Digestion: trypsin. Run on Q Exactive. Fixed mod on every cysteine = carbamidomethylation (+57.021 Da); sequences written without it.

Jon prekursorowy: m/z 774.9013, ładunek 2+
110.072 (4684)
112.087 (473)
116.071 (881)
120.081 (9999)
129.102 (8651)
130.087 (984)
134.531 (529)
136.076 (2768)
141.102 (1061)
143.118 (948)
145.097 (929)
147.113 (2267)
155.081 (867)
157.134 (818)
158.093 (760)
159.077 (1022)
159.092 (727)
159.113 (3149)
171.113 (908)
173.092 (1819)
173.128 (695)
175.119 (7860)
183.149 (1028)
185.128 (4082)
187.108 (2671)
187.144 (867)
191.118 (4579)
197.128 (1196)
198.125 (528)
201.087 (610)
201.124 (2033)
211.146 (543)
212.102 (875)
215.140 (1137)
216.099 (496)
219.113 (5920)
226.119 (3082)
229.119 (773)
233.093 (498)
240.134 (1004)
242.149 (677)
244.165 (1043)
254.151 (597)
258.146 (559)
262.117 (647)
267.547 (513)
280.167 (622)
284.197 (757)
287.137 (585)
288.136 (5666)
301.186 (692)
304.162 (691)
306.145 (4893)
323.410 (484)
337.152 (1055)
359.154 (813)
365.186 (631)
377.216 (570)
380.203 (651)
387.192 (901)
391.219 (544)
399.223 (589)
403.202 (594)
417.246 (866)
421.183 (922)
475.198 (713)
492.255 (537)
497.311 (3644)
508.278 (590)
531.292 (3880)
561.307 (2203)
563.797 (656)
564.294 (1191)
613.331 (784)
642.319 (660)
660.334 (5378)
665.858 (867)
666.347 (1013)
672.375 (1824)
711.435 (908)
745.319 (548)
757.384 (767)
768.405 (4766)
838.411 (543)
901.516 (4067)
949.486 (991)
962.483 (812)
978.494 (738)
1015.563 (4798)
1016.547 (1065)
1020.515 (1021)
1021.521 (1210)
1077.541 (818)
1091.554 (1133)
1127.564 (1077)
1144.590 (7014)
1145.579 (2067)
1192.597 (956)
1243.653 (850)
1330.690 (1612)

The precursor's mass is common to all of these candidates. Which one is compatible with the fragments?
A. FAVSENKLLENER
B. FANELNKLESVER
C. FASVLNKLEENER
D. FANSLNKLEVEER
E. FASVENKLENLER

Best fit: E

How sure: confident
Assignments: 175.119 = y1 +R | 304.162 = y2 +E | 417.246 = y3 +L | 531.292 = y4 +N | 660.334 = y5 +E | 901.516 = y7 +KL | 1015.563 = y8 +N | 508.278 = y8^2 | 1144.590 = y9 +E | 1243.653 = y10 +V | 1330.690 = y11 +S | 665.858 = y11^2 | 219.113 = b2 +FA | 306.145 = b3 +S | 158.093 = y1-17 | 287.137 = y2-17 | 642.319 = y5-18 | 1127.564 = y9-17 | 563.797 = y9-18^2 | 564.294 = y9-17^2 | 613.331 = y10-18^2 | 288.136 = b3-18 | 191.118 = a2 | 159.077 = int. AS | 159.113 = int. SV-28 | 187.108 = int. SV | 201.124 = int. VE-28 | 229.119 = int. VE | 240.134 = int. ASV-18 | 258.146 = int. ASV | 112.087 = R-17 immonium | 120.081 = F immonium